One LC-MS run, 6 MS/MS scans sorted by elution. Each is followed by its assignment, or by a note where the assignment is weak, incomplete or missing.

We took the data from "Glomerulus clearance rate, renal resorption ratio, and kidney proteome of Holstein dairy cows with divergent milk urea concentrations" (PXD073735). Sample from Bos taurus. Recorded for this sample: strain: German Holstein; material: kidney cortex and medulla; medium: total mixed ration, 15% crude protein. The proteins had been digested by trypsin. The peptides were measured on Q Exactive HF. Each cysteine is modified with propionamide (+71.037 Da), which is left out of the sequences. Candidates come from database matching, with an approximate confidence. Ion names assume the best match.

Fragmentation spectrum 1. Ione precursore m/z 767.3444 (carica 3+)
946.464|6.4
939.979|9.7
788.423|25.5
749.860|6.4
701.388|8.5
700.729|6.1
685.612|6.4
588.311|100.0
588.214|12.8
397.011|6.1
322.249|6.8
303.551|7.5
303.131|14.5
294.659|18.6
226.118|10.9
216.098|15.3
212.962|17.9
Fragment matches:
588.311	y6
788.423	y8
294.659	y6 2+
216.098	b2
303.131	b3
701.388	y7
Proposed peptides:
1. SQSPAASDCSSSSSSASLPASTGR isolated at M+1 (confidence 60%)
Neutral mass: 2299.011 Da (M+1 peak)

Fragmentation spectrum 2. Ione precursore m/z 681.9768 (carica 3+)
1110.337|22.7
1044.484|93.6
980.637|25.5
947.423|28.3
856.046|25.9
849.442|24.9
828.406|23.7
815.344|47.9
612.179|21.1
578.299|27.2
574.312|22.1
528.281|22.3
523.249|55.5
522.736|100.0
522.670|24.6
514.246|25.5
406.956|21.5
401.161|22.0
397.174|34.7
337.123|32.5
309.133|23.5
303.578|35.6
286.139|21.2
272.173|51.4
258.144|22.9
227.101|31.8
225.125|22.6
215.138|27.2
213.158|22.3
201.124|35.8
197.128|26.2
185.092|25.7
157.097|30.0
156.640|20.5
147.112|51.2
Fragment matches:
522.736	y9 2+
1044.484	y9
147.112	y1
815.344	b8
397.174	b4-H2O
947.423	y8
215.138	a2
258.144	y2-NH3
225.125	b2-H2O
574.312	y5
286.139	internal-LGD
Proposed peptides:
1. ELGDLDGDPSPEEDEGIQK isolated at M+1 (confidence 90%)
Modified residues: none
Protein: Protein canopy homolog 3 (CNPY3, Q0P5N1)
Neutral mass: 2042.909 Da (M+1 peak)
Order not shown by the fragments: E1-D8, P9-S10, E12-D14, E15-Q18

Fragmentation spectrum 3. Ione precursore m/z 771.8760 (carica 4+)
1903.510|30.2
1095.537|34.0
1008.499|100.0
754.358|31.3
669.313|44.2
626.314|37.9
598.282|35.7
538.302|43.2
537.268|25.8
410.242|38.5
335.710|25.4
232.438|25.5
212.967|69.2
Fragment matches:
1008.499	y9
669.313	y6
538.302	internal-PVAAAQ
410.242	internal-PVAAA
626.314	b7
598.282	y5
1095.537	y10
537.268	b6-H2O
Proposed peptides:
1. SEPVAAAQPAGSPGETPAVAAESPELANYSSK isolated at M+1 (confidence 60%)
Neutral mass: 3083.475 Da (M+1 peak)

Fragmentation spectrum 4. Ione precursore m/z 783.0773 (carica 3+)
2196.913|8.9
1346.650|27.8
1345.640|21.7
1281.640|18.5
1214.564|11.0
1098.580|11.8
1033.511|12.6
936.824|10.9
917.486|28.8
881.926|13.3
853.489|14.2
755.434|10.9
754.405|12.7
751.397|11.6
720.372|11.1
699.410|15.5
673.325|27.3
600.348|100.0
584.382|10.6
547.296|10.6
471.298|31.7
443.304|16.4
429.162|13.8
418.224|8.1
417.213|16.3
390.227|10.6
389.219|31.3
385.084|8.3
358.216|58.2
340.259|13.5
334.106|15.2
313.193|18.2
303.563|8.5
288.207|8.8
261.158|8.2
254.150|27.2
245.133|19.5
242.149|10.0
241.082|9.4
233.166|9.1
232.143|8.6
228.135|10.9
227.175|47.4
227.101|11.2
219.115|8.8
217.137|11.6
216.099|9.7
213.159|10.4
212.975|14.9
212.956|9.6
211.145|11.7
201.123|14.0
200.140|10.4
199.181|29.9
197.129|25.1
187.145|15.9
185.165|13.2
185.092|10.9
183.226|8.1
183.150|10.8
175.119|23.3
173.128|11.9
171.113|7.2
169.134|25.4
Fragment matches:
600.348	y5
358.216	b3
227.175	b2
471.298	b4
199.181	a2
917.486	y8
1346.650	y12 M+1
673.325	y12 2+
254.150	internal-PVG
175.119	y1
1345.640	y12
1281.640	y12-CH4SO
443.304	a4
417.213	internal-PVGY
699.410	y6
334.106	internal-DAM[+15.9949]
853.489	y8-CH4SO
429.162	internal-PSED
584.382	b5
Proposed peptides:
1. LLMLLPVGYPSEDAM[+15.9949]VPNLTR isolated at M+2 (confidence 90%)
Modified residues: oxidation on M15
Protein: Iodotyrosine deiodinase 1 (IYD, A0A3S5ZPC4)
Neutral mass: 2346.210 Da (M+2 peak)
Order not shown by the fragments: P6-Y9, P10-D13, A14-M15, P17-T20

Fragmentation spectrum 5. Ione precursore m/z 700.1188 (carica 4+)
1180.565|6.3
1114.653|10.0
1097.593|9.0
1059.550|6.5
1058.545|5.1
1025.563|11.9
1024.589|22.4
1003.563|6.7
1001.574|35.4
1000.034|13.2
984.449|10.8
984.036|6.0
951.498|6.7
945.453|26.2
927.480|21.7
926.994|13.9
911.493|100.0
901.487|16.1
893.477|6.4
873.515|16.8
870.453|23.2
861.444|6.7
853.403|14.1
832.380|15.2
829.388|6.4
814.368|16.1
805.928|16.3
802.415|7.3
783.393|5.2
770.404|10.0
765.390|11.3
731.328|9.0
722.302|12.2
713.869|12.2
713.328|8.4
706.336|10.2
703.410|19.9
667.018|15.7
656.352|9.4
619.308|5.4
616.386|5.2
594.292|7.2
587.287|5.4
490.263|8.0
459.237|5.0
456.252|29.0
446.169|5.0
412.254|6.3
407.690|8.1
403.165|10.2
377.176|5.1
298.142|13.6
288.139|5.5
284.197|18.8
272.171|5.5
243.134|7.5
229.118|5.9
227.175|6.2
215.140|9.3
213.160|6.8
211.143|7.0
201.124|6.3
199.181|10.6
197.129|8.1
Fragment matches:
911.493	y8
456.252	y8 2+
945.453	b10
870.453	y15 2+
1024.589	y9
805.928	y14 2+
814.368	b9-H2O
832.380	b9
926.994	y16 2+
713.869	y12 2+
1025.563	y18-NH3 2+
199.181	internal-LL-CO
403.165	internal-LDC
770.404	y13 2+
656.352	y11 2+
215.140	internal-TL
731.328	b8
713.328	b8-H2O
197.129	internal-TL-H2O
407.690	b9-H2O 2+
243.134	internal-LE
594.292	b12 2+
211.143	internal-LP
861.444	y15-H2O 2+
1059.550	b11 M+1
893.477	y8-H2O
201.124	internal-LD-CO
227.175	internal-LL
229.118	internal-LD
288.139	internal-CI
1058.545	b11
Proposed peptides:
1. KDGNASGTTLLEALDCILPPTRPTDK (confidence 90%)
Modified residues: only the fixed ones
Neutral mass: 2796.446 Da
Order not shown by the fragments: K1-T8, C16-I17, P19-K26

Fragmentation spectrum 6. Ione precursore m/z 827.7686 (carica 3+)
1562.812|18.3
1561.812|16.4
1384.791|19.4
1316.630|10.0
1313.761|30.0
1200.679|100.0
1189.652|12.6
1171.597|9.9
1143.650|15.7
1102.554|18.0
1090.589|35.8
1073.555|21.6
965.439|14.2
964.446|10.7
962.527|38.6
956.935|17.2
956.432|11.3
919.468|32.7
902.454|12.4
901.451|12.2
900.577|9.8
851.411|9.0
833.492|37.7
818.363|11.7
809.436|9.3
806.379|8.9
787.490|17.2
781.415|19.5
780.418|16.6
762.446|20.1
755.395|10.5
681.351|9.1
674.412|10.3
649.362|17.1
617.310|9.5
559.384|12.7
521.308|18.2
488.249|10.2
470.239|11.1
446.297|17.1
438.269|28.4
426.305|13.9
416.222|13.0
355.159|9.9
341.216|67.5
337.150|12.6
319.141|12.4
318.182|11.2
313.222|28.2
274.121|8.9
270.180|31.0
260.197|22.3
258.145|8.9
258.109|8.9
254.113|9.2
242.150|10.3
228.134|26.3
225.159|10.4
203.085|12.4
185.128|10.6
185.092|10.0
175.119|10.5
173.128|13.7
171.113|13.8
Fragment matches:
962.527	y8
833.492	y7
1090.589	y9
919.468	b9
260.197	y2
1073.555	y9-NH3
762.446	y6
781.415	y14 2+
1562.812	y14 M+1
521.308	y4
649.362	y5
1561.812	y14
1189.652	y10
203.085	b2
319.141	internal-FGN
902.454	b9-NH3
901.451	b9-H2O
318.182	internal-LFG
470.239	b5-H2O
488.249	b5
617.310	b6-H2O
806.379	b8
274.121	b3
Proposed peptides:
1. MAATLFGNIPSSTVQEALQNFLK isolated at M+1 (confidence 99%)
Modified residues: none
Protein: Regulator of microtubule dynamics protein 2 (RMDN2, Q2TBQ7)
Neutral mass: 2480.284 Da (M+1 peak)
Order not shown by the fragments: M1-A2, T4-L5, F6-N8, P10-T13, N20-F21, L22-K23